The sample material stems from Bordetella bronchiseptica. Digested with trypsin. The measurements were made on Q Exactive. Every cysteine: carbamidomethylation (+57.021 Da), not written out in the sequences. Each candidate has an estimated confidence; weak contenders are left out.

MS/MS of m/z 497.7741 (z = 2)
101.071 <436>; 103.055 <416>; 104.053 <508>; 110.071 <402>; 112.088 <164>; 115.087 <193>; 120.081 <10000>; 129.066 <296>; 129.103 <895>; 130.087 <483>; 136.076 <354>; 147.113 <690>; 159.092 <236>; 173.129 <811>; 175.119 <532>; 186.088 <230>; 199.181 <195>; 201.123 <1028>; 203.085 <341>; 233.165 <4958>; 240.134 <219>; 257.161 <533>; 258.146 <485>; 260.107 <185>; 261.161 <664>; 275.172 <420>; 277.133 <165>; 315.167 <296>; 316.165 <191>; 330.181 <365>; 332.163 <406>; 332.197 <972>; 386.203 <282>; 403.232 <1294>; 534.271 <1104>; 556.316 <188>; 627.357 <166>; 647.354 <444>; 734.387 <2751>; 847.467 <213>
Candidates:
1. FISLMAGQK, confident
Mods: none
Elemental formula: C45H75N11O12S
Theoretical neutral mass: 993.5317 Da
Precursor mass error: +1.9 ppm
Share of listed intensity explained: 90%
Backbone bonds with an ion: 8 of 8
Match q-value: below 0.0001
Protein match: Carbamoyl phosphate synthase small chain (carA, A0ABR4R9T1)
Protein positions: 376-384
Protein's organism: Bordetella bronchiseptica
Order not fixed by the main ion series: none
Fragment matches: imm(Q) 101.071; imm(M) 104.053; imm(F) 120.081; internal AG 129.066; y(1)-H2O 129.103; y(1)-NH3 130.087; y(1) 147.113; internal IS-CO 173.129; internal GQ 186.088; internal IS 201.123; internal MA 203.085; a(2) 233.165; y(2)-H2O 257.161; y(2)-NH3 258.146; internal MAG 260.107; b(2) 261.161; y(2) 275.172; y(3)-NH3 315.167; b(3)-H2O 330.181; internal SLM 332.163; y(3) 332.197; y(4)-NH3 386.203; y(4) 403.232; y(5) 534.271; y(6) 647.354; y(7) 734.387; y(8) 847.467